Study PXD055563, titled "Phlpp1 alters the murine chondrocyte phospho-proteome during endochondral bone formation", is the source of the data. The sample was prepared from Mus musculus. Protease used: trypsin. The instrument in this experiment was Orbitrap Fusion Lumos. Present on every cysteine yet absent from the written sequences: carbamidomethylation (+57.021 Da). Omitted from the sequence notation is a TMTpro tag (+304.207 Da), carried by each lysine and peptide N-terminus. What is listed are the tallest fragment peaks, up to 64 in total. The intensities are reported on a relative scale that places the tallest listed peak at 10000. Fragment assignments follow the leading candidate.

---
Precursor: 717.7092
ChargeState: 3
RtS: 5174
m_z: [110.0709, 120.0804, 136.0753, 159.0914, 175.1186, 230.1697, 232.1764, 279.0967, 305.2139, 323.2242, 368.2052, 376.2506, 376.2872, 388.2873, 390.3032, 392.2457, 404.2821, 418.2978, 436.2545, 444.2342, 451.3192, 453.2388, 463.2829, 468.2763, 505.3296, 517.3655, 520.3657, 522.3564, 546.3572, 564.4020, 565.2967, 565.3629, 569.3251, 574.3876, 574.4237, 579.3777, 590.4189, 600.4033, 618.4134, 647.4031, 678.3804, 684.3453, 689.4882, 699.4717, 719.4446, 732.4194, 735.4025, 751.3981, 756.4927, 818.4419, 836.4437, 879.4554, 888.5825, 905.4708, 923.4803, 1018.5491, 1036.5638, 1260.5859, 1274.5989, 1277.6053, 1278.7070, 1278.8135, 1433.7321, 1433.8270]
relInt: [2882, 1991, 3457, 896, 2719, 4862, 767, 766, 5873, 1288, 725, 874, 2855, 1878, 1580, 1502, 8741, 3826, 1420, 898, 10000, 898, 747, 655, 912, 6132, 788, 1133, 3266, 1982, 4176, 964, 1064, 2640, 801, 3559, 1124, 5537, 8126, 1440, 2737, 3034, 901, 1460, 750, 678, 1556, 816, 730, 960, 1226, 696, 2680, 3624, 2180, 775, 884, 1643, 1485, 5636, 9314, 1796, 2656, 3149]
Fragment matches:
| m/z | ion |
|---|---|
| 451.32 | y1 |
| 305.21 | tag ion |
| 565.30 | b2 |
| 905.47 | b6-H2O |
| 579.38 | y3 |
| 136.08 | immonium Y |
| 678.38 | b3 |
| 923.48 | b6 |
| 735.40 | b4 |
| 436.25 | b1 |
| 836.44 | b5 |
| 522.36 | y2 |
| 818.44 | b5-H2O |
| 505.33 | y2-NH3 |
| 1036.56 | b7 |
| 1018.55 | b7-H2O |
Sequences that fit: {"MEIGTSLYDEEGAK": "high"}
PTMs: only the fixed ones; Elemental formula: C81[13C]14H153N17[15N]4O32S; Precursor mass error: -0.2 ppm; Explained intensity: 28%; Bonds covered: 10 of 13; Source protein: Phosphoglycerate kinase 1 (Pgk1, P09411); Protein positions: 251-264; Residues the ladder does not order: Y8-E11